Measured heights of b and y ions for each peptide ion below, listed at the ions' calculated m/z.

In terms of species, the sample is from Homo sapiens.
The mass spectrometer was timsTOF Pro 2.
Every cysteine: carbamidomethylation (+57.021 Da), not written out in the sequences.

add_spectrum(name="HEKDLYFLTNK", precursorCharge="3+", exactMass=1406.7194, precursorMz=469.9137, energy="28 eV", mz_values=[362.203, 395.204, 475.287, 510.231, 622.356, 623.315, 635.838, 785.419, 786.378, 933.446], intensity_values=[55, 46, 39, 40, 58, 96, 100, 21, 32, 46], annotation=["y3", "b3", "y4", "b4", "y5", "b5", "y10^2", "y6", "b6", "b7"])

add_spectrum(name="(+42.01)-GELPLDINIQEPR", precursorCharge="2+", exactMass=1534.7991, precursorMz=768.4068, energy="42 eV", mz_values=[229.082, 272.172, 342.166, 401.214, 439.219, 529.273, 642.357, 667.330, 756.400, 780.414, 869.484, 984.511, 1007.541, 1097.595, 1194.648], intensity_values=[42, 38, 19, 16, 42, 35, 17, 11, 65, 6, 48, 50, 19, 39, 100], annotation=["b2", "y2", "b3", "y3", "b4", "y4", "y5", "b6", "y6", "b7", "y7", "y8", "b9", "y9", "y10"])

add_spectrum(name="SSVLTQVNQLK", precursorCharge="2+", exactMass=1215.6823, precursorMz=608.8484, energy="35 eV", mz_values=[274.140, 488.271, 502.298, 601.367, 729.425, 830.473, 943.557, 957.500, 1042.625], intensity_values=[47, 58, 62, 79, 54, 100, 65, 16, 53], annotation=["b3", "b5", "y4", "y5", "y6", "y7", "y8", "b9", "y9"])

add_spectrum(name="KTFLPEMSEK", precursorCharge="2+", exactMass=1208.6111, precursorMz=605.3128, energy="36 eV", mz_values=[363.187, 490.302, 494.228, 623.271, 716.398, 720.323, 833.407, 847.438, 980.476, 1063.513, 1081.523], intensity_values=[87, 44, 51, 38, 59, 100, 27, 40, 40, 24, 38], annotation=["y3", "b4", "y4", "y5", "b6", "y6", "y7", "b7", "y8", "b9", "y9"])

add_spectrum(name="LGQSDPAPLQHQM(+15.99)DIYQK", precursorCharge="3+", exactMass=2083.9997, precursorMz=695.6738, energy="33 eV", mz_values=[299.171, 386.203, 501.230, 551.319, 603.782, 666.346, 669.320, 708.851, 744.369, 766.373, 792.896, 813.381, 850.409, 879.457, 893.925, 957.954, 986.465, 1007.516, 1078.499], intensity_values=[66, 60, 28, 60, 48, 47, 23, 100, 65, 17, 69, 57, 47, 47, 69, 36, 28, 8, 7], annotation=["b3", "b4", "b5", "y4", "y9^2", "y5", "b7", "y11^2", "y12^2", "b8", "y13^2", "y6", "y14^2", "b9", "y15^2", "y16^2", "y17^2", "b10", "y8"])